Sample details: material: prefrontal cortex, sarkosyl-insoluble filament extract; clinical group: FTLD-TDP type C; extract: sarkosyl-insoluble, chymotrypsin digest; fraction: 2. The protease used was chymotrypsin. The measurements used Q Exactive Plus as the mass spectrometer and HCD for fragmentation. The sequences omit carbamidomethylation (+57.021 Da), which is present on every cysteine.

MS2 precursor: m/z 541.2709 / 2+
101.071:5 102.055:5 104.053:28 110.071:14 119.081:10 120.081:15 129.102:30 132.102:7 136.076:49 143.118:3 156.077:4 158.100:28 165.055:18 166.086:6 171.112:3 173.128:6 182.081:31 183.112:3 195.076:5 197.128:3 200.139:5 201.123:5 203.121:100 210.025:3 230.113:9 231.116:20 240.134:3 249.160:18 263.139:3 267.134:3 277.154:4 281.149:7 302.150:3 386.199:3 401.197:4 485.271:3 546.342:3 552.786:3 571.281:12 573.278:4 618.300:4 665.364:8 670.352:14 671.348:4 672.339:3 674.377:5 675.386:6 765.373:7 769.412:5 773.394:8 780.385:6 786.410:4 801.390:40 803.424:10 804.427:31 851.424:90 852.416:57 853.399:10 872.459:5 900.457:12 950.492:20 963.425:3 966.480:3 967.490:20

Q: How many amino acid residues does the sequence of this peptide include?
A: The peptide has 9 residues.

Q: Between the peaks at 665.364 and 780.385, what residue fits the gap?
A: The difference is 115.021, which corresponds to aspartate (D), residue mass 115.027.

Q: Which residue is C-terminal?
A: Y (tyrosine).

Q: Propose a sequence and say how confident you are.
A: MVADRVEVY
Reliability: 0.99

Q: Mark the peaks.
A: 182.08 (y1 +Y) | 281.15 (y2 +V) | 665.36 (y5 +RVE) | 780.39 (y6 +D) | 851.42 (y7 +A) | 950.49 (y8 +V) | 231.12 (b2 +MV) | 302.15 (b3 +A) | 573.28 (b5 +DR) | 801.39 (b7 +VE) | 401.20 (b7^2) | 900.46 (b8 +V) | 263.14 (y2-H2O) | 203.12 (a2) | 773.39 (a7) | 872.46 (a8) | 143.12 (VA-CO internal) | 171.11 (VA internal) | 102.06 (immonium E) | 104.05 (immonium M) | 136.08 (immonium Y)

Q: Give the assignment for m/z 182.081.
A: That's y1 at m/z 182.081, in other words the last residue (Y), charge 1+.

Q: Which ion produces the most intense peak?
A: The peak at m/z 203.121 is assigned to a2, which represents the first 2 residues (MV), charge 1+, minus CO.